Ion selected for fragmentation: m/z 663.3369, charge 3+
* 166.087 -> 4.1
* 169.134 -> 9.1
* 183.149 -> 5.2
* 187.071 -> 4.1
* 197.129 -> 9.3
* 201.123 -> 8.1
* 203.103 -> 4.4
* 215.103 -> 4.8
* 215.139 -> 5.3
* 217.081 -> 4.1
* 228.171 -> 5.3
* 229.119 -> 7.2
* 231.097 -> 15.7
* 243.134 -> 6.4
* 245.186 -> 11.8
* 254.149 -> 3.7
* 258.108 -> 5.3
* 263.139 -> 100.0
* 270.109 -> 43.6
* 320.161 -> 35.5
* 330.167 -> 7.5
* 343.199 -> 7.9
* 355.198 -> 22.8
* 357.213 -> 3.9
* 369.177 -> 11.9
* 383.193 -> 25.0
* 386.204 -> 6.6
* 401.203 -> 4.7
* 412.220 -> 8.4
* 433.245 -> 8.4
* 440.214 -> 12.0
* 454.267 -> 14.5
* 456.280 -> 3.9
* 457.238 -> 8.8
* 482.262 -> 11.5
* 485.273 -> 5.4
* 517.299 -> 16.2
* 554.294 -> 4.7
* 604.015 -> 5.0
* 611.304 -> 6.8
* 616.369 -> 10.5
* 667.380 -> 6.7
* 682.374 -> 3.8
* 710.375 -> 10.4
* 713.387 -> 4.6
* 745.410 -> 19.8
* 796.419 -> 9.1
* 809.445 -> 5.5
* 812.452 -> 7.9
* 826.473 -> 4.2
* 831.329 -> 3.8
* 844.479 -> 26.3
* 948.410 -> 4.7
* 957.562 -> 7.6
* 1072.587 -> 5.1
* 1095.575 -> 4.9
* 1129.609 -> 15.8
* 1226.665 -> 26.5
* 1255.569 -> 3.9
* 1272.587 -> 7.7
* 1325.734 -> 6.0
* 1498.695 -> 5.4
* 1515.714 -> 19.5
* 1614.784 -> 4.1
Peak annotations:
245.186: y(2)
844.479: y(7)
228.171: b(2)
343.199: b(3)
457.238: b(4)
554.294: b(5)
667.380: b(6)
796.419: b(7)
1272.587: b(11)
1515.714: b(13)
1614.784: b(14)
826.473: y(7)-H2O
440.214: b(4)-NH3
1255.569: b(11)-NH3
1498.695: b(13)-NH3
Match: KVDNPIESC(+57.02)TQKDVELL
Match confidence: confident, 99%
Modified residues: carbamidomethylation on C9
Formula: C84H142N22O31S
Error: -2.2 ppm
Share of listed intensity explained: 19%
Cleavages seen: 11 of 16
Source protein: Aspartate--tRNA ligase, cytoplasmic (dars-1, Q03577)
Residues: 146-162
Taxon: Caenorhabditis elegans
Peptide ends: one end was not made by the enzyme
Order not fixed by the main ion series: K1-V2, S8-T10, K12-D13

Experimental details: The origin of the sample is Caenorhabditis elegans. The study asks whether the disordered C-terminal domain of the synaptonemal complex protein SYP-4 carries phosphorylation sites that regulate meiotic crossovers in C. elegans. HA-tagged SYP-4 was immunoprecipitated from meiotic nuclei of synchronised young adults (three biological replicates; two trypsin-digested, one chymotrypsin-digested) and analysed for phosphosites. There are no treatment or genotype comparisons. The peptides come from proteins digested with chymotrypsin.